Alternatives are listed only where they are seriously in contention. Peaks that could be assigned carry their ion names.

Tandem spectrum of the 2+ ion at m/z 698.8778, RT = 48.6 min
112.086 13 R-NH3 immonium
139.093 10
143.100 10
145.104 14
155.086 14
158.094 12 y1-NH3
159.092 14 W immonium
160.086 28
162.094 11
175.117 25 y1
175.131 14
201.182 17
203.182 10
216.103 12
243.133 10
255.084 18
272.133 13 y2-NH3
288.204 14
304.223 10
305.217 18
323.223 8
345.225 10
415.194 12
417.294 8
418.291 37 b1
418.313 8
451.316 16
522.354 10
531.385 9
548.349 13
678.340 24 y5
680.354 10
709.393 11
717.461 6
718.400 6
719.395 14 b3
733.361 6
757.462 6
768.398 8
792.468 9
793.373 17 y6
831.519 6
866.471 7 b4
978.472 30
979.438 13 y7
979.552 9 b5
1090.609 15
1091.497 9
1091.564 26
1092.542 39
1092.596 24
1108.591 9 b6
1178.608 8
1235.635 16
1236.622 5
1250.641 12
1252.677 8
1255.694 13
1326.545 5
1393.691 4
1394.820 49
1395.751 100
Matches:
1) [iTRAQ8plex]-LWDFIENR	0.99
Explained intensity: 22%
Cleavages seen: 7 of 7
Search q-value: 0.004
Precursor neutral mass: 1395.741 Da
Residues whose order the peaks leave open: none

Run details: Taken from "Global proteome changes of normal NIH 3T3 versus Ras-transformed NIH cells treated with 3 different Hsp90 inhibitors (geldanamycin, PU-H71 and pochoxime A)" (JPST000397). Organism of origin: Mus musculus. Conditions of this sample: material: cultured fibroblast cells; time: 24 h treatment; medium: DMEM with 10% fetal bovine serum; mixed in run: normal NIH-3T3 and Ras-transformed NIH-3T3 cells treated with vehicle (DMSO), geldanamycin, PU-H71 or pochoxime A. Protease for the digest: trypsin. The instrument used was TripleTOF 5600.